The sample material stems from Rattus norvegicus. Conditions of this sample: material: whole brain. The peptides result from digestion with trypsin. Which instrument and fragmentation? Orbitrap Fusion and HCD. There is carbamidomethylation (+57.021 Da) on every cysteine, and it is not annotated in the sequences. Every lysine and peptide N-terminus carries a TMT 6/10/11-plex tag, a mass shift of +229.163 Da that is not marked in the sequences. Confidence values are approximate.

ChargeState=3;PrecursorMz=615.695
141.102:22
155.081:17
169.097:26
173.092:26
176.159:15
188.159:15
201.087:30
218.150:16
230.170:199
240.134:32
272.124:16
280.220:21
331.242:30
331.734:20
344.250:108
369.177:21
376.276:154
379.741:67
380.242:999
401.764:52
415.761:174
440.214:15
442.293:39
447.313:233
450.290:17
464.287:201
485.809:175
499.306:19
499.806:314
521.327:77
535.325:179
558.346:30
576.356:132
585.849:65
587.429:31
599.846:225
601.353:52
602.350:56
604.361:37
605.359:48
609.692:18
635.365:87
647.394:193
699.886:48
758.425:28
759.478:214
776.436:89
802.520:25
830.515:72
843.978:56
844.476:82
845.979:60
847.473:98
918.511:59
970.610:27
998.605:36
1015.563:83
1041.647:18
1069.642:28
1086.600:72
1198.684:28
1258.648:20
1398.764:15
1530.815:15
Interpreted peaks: 376.276 (y1 +K), 447.313 (y2 +A), 576.356 (y3 +E), 647.394 (y4 +A), 776.436 (y5 +E), 847.473 (y6 +A), 918.511 (y7 +A), 1015.563 (y8 +P), 1086.600 (y9 +A), 1258.648 (y11 +GD), 587.429 (b1 +K), 759.478 (b3 +GD), 380.242 (b3++), 830.515 (b4 +A), 415.761 (b4++), 464.287 (b5++ +P), 998.605 (b6 +A), 499.806 (b6++), 1069.642 (b7 +A), 535.325 (b7++), 1198.684 (b8 +E), 599.846 (b8++), 635.365 (b9++ +A), 1398.764 (b10 +E), 699.886 (b10++), 558.346 (y3-H2O), 758.425 (y5-H2O), 802.520 (a4), 970.610 (a6), 1041.647 (a7), 609.692 (parent-H2O+++), 141.102 (internal AP-CO), 169.097 (internal AP), 173.092 (internal AE-CO), 201.087 (internal AE), 240.134 (internal APA), 272.124 (internal AAE), 369.177 (internal PAAE), 440.214 (internal PAAEA), 230.170 (intact tag)
ID: KGDAPAAEAEAK
Assignment confidence: 0.99
Modifications: only the fixed ones
Calculated monoisotopic mass: 1844.0612 Da
Matched intensity: 79%
Backbone bonds with an ion: 10 of 11
Protein's organism: Rattus norvegicus
Precursor neutral mass: 1844.063 Da